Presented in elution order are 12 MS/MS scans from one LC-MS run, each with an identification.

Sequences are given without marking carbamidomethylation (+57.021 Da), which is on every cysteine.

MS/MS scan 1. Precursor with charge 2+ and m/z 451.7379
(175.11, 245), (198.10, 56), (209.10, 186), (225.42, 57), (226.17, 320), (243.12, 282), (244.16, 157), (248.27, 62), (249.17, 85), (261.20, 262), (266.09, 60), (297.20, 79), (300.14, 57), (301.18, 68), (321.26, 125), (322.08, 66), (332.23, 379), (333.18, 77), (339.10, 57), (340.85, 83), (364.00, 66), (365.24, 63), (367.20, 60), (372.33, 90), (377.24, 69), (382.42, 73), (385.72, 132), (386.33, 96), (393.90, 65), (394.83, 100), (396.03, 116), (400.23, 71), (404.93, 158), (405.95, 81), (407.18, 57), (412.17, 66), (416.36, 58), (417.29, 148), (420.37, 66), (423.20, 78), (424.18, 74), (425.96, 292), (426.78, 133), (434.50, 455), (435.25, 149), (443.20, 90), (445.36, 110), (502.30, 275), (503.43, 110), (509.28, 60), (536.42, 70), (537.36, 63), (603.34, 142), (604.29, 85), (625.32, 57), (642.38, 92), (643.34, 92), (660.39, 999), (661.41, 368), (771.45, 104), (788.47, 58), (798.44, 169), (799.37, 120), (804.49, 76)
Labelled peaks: 261.20 is y2 +NK; 332.23 is y3 +A; 445.36 is y4 +I; 502.30 is y5 +G; 603.34 is y6 +T; 660.39 is y7 +G; 788.47 is y8 +Q; 394.83 is y8++; 243.12 is b2 +NQ; 300.14 is b3 +G; 642.38 is b7; 643.34 is y7-NH3; 771.45 is y8-NH3; 226.17 is b2-NH3; 625.32 is b7-NH3; 503.43 is y5 iso1; 661.41 is y7 iso1
Candidates, best first:
- NQGTGIANK	secure
Mass error: -0.5 ppm
Matched intensity: 44%
Bond coverage: 7 of 8

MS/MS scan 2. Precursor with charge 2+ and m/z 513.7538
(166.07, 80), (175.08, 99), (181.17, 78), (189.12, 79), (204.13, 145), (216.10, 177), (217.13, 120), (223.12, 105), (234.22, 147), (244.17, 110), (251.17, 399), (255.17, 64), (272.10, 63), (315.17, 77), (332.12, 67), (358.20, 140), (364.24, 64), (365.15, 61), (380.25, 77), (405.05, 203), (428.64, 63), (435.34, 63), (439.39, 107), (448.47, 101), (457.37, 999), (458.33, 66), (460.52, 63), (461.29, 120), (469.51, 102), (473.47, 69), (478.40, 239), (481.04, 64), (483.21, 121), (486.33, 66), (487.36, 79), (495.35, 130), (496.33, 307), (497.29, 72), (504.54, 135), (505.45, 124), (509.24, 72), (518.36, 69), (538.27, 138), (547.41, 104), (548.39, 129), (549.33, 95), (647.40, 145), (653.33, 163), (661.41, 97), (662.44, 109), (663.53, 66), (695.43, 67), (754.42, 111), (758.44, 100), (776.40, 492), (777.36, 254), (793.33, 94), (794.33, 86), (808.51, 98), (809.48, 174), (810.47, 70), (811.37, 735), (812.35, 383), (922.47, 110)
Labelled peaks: 204.13 is y2 +GK; 332.12 is y3 +Q; 518.36 is y4 +W; 647.40 is y5 +E; 776.40 is y6 +E; 457.37 is y7++ +H; 251.17 is b2 +LH; 380.25 is b3 +E; 509.24 is b4 +E; 695.43 is b5 +W; 758.44 is y6-H2O; 223.12 is a2; 777.36 is y6 iso1
Candidates, best first:
- LHEEWQGK	secure
Mass error: +0.0 ppm
Matched intensity: 32%
Bond coverage: 6 of 7

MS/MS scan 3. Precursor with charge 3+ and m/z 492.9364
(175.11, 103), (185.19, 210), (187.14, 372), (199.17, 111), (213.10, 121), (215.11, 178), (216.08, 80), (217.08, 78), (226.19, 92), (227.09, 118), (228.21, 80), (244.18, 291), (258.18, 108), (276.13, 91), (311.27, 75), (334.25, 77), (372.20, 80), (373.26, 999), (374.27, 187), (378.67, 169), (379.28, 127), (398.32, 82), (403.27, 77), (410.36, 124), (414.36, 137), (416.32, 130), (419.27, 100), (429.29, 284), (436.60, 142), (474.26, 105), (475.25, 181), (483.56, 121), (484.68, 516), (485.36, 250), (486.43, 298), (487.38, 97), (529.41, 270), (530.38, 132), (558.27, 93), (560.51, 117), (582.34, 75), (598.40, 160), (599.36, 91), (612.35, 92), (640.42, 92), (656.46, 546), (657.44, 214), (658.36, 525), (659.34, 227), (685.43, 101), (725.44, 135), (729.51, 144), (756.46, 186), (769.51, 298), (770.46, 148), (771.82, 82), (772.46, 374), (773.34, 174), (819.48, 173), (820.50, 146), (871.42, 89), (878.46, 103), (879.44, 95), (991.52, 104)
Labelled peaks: 276.13 is y2 +EK; 373.26 is y3 +P; 187.14 is y3++; 486.43 is y4 +I; 656.46 is y6 +GL; 819.48 is y7 +Y; 410.36 is y7++; 416.32 is b4; 529.41 is b5 +L; 658.36 is b6 +E; 878.46 is b8 +YG; 991.52 is b9 +L; 258.18 is y2-H2O; 582.34 is y5-NH3; 640.42 is b6-H2O; 374.27 is y3 iso1; 487.38 is y4 iso1; 657.44 is y6 iso1; 659.34 is b6 iso1
Candidates, best first:
- KASELEYGLIPEK	secure
Mass error: +0.1 ppm
Matched intensity: 42%
Bond coverage: 8 of 12

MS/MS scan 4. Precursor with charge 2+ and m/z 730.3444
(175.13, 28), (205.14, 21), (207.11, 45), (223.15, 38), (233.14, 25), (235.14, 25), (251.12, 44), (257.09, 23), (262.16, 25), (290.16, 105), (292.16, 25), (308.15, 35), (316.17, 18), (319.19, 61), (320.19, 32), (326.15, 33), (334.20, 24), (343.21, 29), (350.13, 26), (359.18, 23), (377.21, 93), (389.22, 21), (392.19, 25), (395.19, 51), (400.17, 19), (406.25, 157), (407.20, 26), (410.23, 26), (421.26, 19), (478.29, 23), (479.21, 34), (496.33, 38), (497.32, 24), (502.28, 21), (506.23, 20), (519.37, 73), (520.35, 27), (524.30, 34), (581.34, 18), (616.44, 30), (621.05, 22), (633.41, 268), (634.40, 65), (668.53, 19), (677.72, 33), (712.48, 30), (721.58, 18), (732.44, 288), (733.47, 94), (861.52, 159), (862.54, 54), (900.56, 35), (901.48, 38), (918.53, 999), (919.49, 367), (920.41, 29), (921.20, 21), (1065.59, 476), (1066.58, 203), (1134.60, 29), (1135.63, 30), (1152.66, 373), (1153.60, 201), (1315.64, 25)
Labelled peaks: 175.13 is y1 +R; 262.16 is y2 +S; 319.19 is y3 +G; 406.25 is y4 +S; 519.37 is y5 +I; 633.41 is y6 +N; 732.44 is y7 +V; 861.52 is y8 +E; 918.53 is y9 +G; 1065.59 is y10 +F; 1152.66 is y11 +S; 1315.64 is y12 +Y; 308.15 is b3 +GSY; 395.19 is b4 +S; 389.22 is y4-NH3; 502.28 is y5-NH3; 616.44 is y6-NH3; 900.56 is y9-H2O; 901.48 is y9-NH3; 1134.60 is y11-H2O; 1135.63 is y11-NH3; 290.16 is b3-H2O; 377.21 is b4-H2O; 524.30 is b5-H2O; 581.34 is b6-H2O; 407.20 is y4 iso1; 520.35 is y5 iso1; 634.40 is y6 iso1; 733.47 is y7 iso1; 862.54 is y8 iso1; 919.49 is y9 iso1; 1066.58 is y10 iso1; 1153.60 is y11 iso1
Candidates, best first:
- GSYSFGEVNISGSR	secure
Mass error: +0.2 ppm
Matched intensity: 84%
Bond coverage: 12 of 13

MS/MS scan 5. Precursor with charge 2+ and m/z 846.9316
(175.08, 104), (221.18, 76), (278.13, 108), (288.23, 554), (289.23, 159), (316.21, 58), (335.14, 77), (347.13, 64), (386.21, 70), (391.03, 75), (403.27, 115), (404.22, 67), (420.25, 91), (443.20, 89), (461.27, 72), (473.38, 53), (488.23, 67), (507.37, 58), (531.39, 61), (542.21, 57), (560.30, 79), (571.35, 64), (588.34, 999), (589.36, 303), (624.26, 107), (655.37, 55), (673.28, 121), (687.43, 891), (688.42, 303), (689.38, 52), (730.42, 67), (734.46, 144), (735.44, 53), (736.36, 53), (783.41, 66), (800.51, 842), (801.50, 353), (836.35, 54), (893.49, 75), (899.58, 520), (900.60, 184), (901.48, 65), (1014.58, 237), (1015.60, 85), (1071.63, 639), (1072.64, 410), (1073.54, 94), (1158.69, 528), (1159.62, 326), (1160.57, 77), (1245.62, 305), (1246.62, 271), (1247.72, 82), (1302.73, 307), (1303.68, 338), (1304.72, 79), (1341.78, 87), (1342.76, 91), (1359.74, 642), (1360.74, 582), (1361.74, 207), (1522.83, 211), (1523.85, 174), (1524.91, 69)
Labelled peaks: 175.08 is y1 +R; 288.23 is y2 +L; 403.27 is y3 +D; 531.39 is y4 +Q; 588.34 is y5 +G; 687.43 is y6 +V; 800.51 is y7 +I; 899.58 is y8 +V; 1014.58 is y9 +D; 1071.63 is y10 +G; 1158.69 is y11 +S; 1245.62 is y12 +S; 1302.73 is y13 +G; 1359.74 is y14 +G; 1522.83 is y15 +Y; 893.49 is b10; 386.21 is y3-NH3; 571.35 is y5-NH3; 783.41 is y7-NH3; 1341.78 is y14-H2O; 1342.76 is y14-NH3; 316.21 is b3-H2O; 420.25 is a5; 507.37 is a6; 589.36 is y5 iso1; 688.42 is y6 iso1; 801.50 is y7 iso1; 900.60 is y8 iso1; 1015.60 is y9 iso1; 1072.64 is y10 iso1; 1159.62 is y11 iso1; 1246.62 is y12 iso1; 1360.74 is y14 iso1; 1523.85 is y15 iso1
Candidates, best first:
- GIYGGSSGDVIVGQDLR	secure
Mass error: +0.5 ppm
Matched intensity: 79%
Bond coverage: 15 of 16

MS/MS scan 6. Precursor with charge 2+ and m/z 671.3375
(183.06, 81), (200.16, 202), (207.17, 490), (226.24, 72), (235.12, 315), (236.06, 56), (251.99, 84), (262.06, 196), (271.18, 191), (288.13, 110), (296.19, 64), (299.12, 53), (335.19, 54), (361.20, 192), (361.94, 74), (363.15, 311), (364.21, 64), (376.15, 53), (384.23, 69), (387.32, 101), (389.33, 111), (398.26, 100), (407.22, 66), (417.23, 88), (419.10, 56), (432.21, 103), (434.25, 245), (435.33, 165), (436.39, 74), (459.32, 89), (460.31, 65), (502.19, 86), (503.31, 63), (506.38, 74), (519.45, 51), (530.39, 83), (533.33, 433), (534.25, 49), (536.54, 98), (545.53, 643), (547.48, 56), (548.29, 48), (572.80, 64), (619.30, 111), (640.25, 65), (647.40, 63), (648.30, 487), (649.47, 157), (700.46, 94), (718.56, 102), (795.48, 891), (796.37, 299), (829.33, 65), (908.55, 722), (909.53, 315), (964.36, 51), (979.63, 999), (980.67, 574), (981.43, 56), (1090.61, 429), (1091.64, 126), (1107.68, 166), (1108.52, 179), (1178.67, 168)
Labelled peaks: 262.06 is y2 +DK; 361.20 is y3 +V; 432.21 is y4 +A; 533.33 is y5 +T; 648.30 is y6 +D; 795.48 is y7 +F; 398.26 is y7++; 908.55 is y8 +L; 979.63 is y9 +A; 1107.68 is y10 +Q; 1178.67 is y11 +A; 235.12 is b2 +YA; 363.15 is b3 +Q; 434.25 is b4 +A; 547.48 is b5 +L; 389.33 is y7-H2O++; 1090.61 is y10-NH3; 417.23 is b4-NH3; 530.39 is b5-NH3; 207.17 is a2; 335.19 is a3; 519.45 is a5; 364.21 is b3 iso1; 534.25 is y5 iso1; 649.47 is y6 iso1; 796.37 is y7 iso1; 909.53 is y8 iso1; 980.67 is y9 iso1; 1091.64 is y10-NH3 iso1
Candidates, best first:
- YAQALFDTAVDK	secure
Mass error: -0.6 ppm
Matched intensity: 70%
Bond coverage: 10 of 11

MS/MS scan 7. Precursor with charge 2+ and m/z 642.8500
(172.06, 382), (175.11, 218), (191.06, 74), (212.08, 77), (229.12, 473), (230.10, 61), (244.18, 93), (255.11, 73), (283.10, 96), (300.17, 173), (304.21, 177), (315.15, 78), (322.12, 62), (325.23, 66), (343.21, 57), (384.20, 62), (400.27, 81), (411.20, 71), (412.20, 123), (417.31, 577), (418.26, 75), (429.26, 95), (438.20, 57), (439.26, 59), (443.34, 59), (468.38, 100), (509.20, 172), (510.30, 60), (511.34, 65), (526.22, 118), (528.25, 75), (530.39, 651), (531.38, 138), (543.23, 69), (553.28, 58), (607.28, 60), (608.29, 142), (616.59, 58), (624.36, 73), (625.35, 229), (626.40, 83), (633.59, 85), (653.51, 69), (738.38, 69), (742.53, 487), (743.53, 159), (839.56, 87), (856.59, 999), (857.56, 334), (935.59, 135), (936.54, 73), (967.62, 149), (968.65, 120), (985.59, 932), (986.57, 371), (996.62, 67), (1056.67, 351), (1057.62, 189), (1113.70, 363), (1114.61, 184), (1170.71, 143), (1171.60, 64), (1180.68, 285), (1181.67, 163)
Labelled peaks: 175.11 is y1 +R; 304.21 is y2 +E; 417.31 is y3 +L; 530.39 is y4 +I; 742.53 is y6 +VL; 856.59 is y7 +N; 985.59 is y8 +E; 1056.67 is y9 +A; 1113.70 is y10 +G; 1170.71 is y11 +G; 172.06 is b2 +NG; 229.12 is b3 +G; 300.17 is b4 +A; 429.26 is b5 +E; 543.23 is b6 +N; 400.27 is y3-NH3; 839.56 is y7-NH3; 967.62 is y8-H2O; 212.08 is b3-NH3; 283.10 is b4-NH3; 411.20 is b5-H2O; 412.20 is b5-NH3; 526.22 is b6-NH3; 624.36 is b7-H2O; 625.35 is b7-NH3; 738.38 is b8-NH3; 418.26 is y3 iso1; 531.38 is y4 iso1; 743.53 is y6 iso1; 857.56 is y7 iso1; 986.57 is y8 iso1; 1057.62 is y9 iso1; 1114.61 is y10 iso1; 1171.60 is y11 iso1
Candidates, best first:
- NGGAENVLILER	secure
Mass error: +1.6 ppm
Matched intensity: 77%
Bond coverage: 10 of 11

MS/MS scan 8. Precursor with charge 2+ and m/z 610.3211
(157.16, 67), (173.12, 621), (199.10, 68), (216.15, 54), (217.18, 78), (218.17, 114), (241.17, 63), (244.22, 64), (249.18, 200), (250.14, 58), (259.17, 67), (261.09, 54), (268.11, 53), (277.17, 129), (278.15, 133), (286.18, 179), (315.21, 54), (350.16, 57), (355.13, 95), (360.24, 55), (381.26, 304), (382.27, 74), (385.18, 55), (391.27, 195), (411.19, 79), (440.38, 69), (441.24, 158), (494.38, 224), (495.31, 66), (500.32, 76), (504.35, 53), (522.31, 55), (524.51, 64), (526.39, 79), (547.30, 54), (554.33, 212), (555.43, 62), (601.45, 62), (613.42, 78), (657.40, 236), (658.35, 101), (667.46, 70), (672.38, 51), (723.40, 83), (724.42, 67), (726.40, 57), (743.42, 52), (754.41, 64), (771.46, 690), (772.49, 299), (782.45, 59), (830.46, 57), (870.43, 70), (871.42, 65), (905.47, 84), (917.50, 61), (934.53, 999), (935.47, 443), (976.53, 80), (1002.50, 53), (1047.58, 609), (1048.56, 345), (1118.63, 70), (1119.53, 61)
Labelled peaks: 218.17 is y2 +AK; 381.26 is y3 +Y; 494.38 is y4 +L; 657.40 is y5 +Y; 771.46 is y6 +N; 934.53 is y7 +Y; 1047.58 is y8 +L; 524.51 is y8++; 1118.63 is y9 +A; 173.12 is b2 +TA; 286.18 is b3 +L; 726.40 is b6 +YNY; 1002.50 is b8 +LY; 754.41 is y6-NH3; 917.50 is y7-NH3; 268.11 is b3-H2O; 601.45 is prec-H2O++; 382.27 is y3 iso1; 495.31 is y4 iso1; 658.35 is y5 iso1; 772.49 is y6 iso1; 935.47 is y7 iso1; 1048.56 is y8 iso1; 1119.53 is y9 iso1
Candidates, best first:
- TALYNYLYAK	secure
Mass error: -0.7 ppm
Matched intensity: 64%
Bond coverage: 8 of 9

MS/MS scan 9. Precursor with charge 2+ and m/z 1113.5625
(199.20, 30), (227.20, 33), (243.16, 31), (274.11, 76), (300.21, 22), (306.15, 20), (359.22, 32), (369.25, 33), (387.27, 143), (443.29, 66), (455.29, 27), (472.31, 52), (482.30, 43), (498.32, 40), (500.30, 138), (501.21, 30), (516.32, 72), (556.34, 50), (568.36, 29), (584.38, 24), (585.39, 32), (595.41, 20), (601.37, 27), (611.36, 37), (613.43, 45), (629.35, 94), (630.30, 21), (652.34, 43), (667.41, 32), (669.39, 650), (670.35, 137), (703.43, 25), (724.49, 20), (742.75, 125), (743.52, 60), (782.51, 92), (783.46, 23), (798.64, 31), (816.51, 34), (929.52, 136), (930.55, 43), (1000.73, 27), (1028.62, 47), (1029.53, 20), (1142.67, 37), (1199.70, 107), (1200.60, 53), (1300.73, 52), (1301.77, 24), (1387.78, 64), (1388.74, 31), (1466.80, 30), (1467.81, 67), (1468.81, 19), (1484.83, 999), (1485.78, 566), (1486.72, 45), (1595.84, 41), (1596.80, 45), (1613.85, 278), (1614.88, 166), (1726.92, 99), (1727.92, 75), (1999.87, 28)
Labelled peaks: 306.15 is y2 +MR; 443.29 is y3 +H; 669.39 is y5 +PE; 782.51 is y6 +I; 929.52 is y7 +F; 1028.62 is y8 +V; 1142.67 is y9 +N; 1199.70 is y10 +G; 1300.73 is y11 +T; 1387.78 is y12 +S; 1484.83 is y13 +P; 742.75 is y13++; 1613.85 is y14 +E; 1726.92 is y15 +I; 1000.73 is y18++ +SGE; 227.20 is b2 +IL; 500.30 is b5 +SGE; 613.43 is b6 +I; 652.34 is y5-NH3; 1466.80 is y13-H2O; 1467.81 is y13-NH3; 1595.84 is y14-H2O; 1596.80 is y14-NH3; 482.30 is b5-H2O; 595.41 is b6-H2O; 724.49 is b7-H2O; 199.20 is a2; 472.31 is a5; 585.39 is a6; 501.21 is b5 iso1; 670.35 is y5 iso1; 783.46 is y6 iso1; 930.55 is y7 iso1; 1029.53 is y8 iso1; 1200.60 is y10 iso1; 1301.77 is y11 iso1; 1388.74 is y12 iso1; 1468.81 is y13-NH3 iso1; 1485.78 is y13 iso1; 1614.88 is y14 iso1; 1727.92 is y15 iso1
Candidates, best first:
- ILSGEIEPSTGNVFIPEHMR	secure
Mass error: -2.1 ppm
Matched intensity: 82%
Bond coverage: 14 of 19

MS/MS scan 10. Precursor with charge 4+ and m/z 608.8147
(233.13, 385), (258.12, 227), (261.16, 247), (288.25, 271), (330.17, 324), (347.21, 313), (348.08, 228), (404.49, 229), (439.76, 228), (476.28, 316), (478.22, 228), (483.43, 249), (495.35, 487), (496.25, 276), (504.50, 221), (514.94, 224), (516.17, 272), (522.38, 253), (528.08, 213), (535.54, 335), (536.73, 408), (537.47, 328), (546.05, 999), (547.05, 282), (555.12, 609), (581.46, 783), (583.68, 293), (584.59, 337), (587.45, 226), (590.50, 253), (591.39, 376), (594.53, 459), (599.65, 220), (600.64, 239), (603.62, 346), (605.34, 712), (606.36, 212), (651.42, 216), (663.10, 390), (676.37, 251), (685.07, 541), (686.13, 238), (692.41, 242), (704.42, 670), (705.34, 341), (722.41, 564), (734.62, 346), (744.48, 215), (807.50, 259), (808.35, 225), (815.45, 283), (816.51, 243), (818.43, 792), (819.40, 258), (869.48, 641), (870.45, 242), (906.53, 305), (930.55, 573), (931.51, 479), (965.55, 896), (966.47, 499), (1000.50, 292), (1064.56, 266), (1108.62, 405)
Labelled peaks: 347.21 is y3 +AEK; 476.28 is y4 +E; 605.34 is y5 +E; 704.42 is y6 +V; 818.43 is y7 +N; 965.55 is y8 +F; 483.43 is y8++; 1064.56 is y9 +V; 663.10 is y11++ +PY; 807.50 is b7; 404.49 is b7++; 906.53 is b8 +V; 504.50 is b9++ +T; 1108.62 is b10 +T; 555.12 is b10++; 603.62 is b11++ +P; 685.07 is b12++ +Y; 734.62 is b13++ +V; 258.12 is y2-H2O; 606.36 is y5 iso1; 705.34 is y6 iso1; 819.40 is y7 iso1; 966.47 is y8 iso1
Candidates, best first:
- KAHELDLVTTPYVFNVEEAEK	secure
Mass error: +1.1 ppm
Matched intensity: 40%
Bond coverage: 12 of 20

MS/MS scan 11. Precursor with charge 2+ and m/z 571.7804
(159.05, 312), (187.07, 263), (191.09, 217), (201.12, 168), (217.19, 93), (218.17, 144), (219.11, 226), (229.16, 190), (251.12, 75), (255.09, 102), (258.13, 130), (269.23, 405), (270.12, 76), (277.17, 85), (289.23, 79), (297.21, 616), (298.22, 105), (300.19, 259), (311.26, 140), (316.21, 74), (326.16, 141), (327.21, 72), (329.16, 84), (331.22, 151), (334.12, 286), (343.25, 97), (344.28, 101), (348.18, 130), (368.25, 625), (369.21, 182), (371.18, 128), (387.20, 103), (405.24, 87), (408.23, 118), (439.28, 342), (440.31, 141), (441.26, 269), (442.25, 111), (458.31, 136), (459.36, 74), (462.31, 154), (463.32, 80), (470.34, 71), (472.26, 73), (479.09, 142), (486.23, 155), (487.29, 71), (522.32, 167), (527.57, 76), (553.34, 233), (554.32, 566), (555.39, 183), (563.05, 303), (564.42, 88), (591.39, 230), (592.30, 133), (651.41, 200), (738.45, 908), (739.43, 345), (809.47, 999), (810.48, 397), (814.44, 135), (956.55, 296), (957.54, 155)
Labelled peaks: 218.17 is y2 +AK; 331.22 is y3 +L; 462.31 is y4 +M; 591.39 is y5 +E; 738.45 is y6 +F; 809.47 is y7 +A; 956.55 is y8 +F; 479.09 is y8++; 187.07 is b2 +DA; 334.12 is b3 +F; 405.24 is b4 +A; 201.12 is y2-NH3; 316.21 is b3-H2O; 387.20 is b4-H2O; 159.05 is a2; 563.05 is prec-H2O++; 739.43 is y6 iso1; 810.48 is y7 iso1; 957.54 is y8 iso1
Candidates, best first:
- DAFAFEMLAK	secure
Mass error: -1.3 ppm
Matched intensity: 42%
Bond coverage: 7 of 9

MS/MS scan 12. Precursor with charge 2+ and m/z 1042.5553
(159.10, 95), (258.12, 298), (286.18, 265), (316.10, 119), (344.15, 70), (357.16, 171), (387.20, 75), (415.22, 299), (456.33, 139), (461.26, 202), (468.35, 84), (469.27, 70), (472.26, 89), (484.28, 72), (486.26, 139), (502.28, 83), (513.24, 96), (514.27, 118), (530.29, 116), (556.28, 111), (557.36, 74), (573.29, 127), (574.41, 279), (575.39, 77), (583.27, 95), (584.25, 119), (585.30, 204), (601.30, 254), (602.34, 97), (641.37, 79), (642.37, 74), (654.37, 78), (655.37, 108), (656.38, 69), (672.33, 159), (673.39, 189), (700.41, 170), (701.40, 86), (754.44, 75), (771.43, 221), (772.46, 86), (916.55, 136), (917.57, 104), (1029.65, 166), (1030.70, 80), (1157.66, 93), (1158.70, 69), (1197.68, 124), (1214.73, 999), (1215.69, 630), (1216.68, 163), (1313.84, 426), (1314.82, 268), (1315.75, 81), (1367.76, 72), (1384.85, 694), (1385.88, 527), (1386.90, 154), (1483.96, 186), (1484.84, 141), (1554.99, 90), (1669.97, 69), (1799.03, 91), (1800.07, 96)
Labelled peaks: 461.26 is y4; 574.41 is y5 +I; 673.39 is y6 +V; 916.55 is y8 +NE; 1029.65 is y9 +L; 1157.66 is y10 +Q; 1214.73 is y11 +G; 1313.84 is y12 +V; 1384.85 is y13 +A; 1483.96 is y14 +V; 1554.99 is y15 +A; 1669.97 is y16 +D; 1799.03 is y17 +E; 286.18 is b2 +WV; 415.22 is b3 +E; 530.29 is b4 +D; 601.30 is b5 +A; 700.41 is b6 +V; 771.43 is b7 +A; 655.37 is y6-H2O; 1197.68 is y11-NH3; 1367.76 is y13-NH3; 513.24 is b4-NH3; 583.27 is b5-H2O; 584.25 is b5-NH3; 754.44 is b7-NH3; 258.12 is a2; 387.20 is a3; 502.28 is a4; 573.29 is a5; 672.33 is a6; 575.39 is y5 iso1; 602.34 is b5 iso1; 701.40 is b6 iso1; 772.46 is b7 iso1; 1030.70 is y9 iso1; 1158.70 is y10 iso1; 1215.69 is y11 iso1; 1314.82 is y12 iso1; 1385.88 is y13 iso1; 1484.84 is y14 iso1; 1800.07 is y17 iso1
Candidates, best first:
- WVEDAVAVGQLNEVINTVK	secure
Mass error: +0.5 ppm
Matched intensity: 78%
Bond coverage: 13 of 18

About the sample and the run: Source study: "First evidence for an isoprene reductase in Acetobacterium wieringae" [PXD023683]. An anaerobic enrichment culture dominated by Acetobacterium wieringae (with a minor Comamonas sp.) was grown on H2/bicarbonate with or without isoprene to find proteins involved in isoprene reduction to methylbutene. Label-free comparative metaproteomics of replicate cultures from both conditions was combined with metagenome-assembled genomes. Recorded for this sample: organism: enrichment culture (Acetobacterium wieringae and Comamonas sp.); material: cells; medium: H2/bicarbonate minimal medium; treatment: isoprene; time: 10 days. Digested with trypsin. The peptide ions were fragmented by HCD; the mass spectrometer was Orbitrap Fusion Lumos. Fragment masses are of low resolution, good to about 0.5 m/z.